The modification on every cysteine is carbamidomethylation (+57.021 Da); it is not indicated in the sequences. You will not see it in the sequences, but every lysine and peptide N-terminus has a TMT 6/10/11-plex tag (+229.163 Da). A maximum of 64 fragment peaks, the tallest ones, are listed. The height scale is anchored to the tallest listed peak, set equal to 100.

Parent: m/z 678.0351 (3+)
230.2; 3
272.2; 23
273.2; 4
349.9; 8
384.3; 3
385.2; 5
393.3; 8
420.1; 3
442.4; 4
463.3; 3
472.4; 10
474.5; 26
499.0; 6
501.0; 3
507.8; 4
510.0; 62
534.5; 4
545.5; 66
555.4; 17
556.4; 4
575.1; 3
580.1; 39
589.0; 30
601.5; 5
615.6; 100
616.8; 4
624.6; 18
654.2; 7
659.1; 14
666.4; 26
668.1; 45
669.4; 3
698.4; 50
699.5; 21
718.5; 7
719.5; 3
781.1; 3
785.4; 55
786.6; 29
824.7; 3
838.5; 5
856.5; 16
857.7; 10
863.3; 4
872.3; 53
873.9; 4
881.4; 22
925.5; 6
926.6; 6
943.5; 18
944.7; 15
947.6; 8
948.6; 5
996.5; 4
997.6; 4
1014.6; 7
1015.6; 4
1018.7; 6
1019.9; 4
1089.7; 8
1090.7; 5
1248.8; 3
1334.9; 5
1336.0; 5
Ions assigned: 272.2 y2 | 385.2 y3 | 698.4 y6 | 785.4 y7 | 393.3 y7²⁺ | 856.5 y8 | 943.5 y9 | 1014.6 y10 | 507.8 y10²⁺ | 442.4 b2 | 555.4 b3 | 718.5 b4 | 947.6 b6 | 474.5 b6²⁺ | 1018.7 b7 | 510.0 b7²⁺ | 1089.7 b8 | 545.5 b8²⁺ | 589.0 b9²⁺ | 624.6 b10²⁺ | 668.1 b11²⁺ | 781.1 b13²⁺ | 881.4 b15²⁺ | 925.5 y9-H2O | 463.3 y9-H2O²⁺ | 996.5 y10-H2O | 580.1 b9-H2O²⁺ | 615.6 b10-H2O²⁺ | 659.1 b11-H2O²⁺ | 872.3 b15-H2O²⁺ | 472.4 y4 or y9²⁺ | 556.4 b3 isotope | 699.5 y6 isotope | 719.5 b4 isotope | 786.6 y7 isotope | 948.6 b6 isotope | 1015.6 y10 isotope | 1019.9 b7 isotope | 1090.7 b8 isotope
Interpretation: VIIYNDAASASPESLPR (near certain, 99%)
Modifications: only the fixed ones
Error: -0.2 ppm
Share of listed intensity explained: 85%
Source protein: ZZ-type domain-containing protein (PAPYR_6904, A0ABQ8UJT9)
Organism: Paratrimastix pyriformis

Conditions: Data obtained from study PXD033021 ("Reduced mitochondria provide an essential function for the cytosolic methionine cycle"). Sample species: Paratrimastix pyriformis. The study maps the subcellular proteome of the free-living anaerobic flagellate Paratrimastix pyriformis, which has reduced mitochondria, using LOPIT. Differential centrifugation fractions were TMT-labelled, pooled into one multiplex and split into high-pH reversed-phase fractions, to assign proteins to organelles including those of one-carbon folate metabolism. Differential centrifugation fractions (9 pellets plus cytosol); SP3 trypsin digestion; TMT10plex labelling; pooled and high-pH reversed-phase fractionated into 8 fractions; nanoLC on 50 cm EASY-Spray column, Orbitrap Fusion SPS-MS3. Peptides were generated by digestion with trypsin. How were the spectra acquired? On Orbitrap Fusion, using CID. Fragments were measured at unit resolution, so match them within 0.5 m/z.